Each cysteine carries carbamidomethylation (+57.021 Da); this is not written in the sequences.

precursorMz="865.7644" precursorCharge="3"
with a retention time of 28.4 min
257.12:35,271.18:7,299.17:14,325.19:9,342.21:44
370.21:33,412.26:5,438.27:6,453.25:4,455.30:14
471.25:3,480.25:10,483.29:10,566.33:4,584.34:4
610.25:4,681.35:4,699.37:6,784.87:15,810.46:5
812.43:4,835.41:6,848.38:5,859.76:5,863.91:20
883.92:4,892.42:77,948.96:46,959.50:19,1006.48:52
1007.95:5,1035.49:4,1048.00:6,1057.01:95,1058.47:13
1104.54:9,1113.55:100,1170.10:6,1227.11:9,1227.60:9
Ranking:
1) AAGGILTDLGGTPYAYDGSELQNRR [fairly confident, 90%]
Molecular formula: C111H175N33O39
Calculated mass: 2594.2725 Da
Matched intensity: 90%
From protein: 3'(2'),5-bisphosphonucleoside 3'(2')-phosphohydrolase (MXAN_2369, Q1D9T4)
Position in protein: 225-249
Protein's organism: Myxococcus xanthus
Order not fixed by the main ion series: P13-D17, G18-R25
Fragment assignments:
959.50: y8
480.25: y8++
784.87: y13++
835.41: y14++
863.91: y15++
892.42: y16++
948.96: y17++
1006.48: y18++
1057.01: y19++
1113.55: y20++
1170.10: y21++
1227.11: y23++
257.12: b4
370.21: b5
483.29: b6
584.34: b7
699.37: b8
471.25: y8-H2O++
883.92: y16-NH3++
1048.00: y19-H2O++
1104.54: y20-H2O++
566.33: b7-H2O
681.35: b8-H2O
342.21: a5
455.30: a6
859.76: p-H2O+++
299.17: int(AGGI)
610.25: int(PYAYD)

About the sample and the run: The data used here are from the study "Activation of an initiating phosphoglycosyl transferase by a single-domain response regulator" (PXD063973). Organism(s): Myxococcus xanthus DK 1622. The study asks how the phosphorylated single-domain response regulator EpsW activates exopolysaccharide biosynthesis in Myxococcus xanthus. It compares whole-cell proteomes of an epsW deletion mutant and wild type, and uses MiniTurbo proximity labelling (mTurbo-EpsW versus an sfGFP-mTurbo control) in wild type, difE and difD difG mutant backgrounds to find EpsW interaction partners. Sample conditions: strain: DK1622 background; material: cells. Enzyme used for proteolysis: trypsin. Tandem mass spectra were obtained on Orbitrap Exploris 480 by means of HCD fragmentation.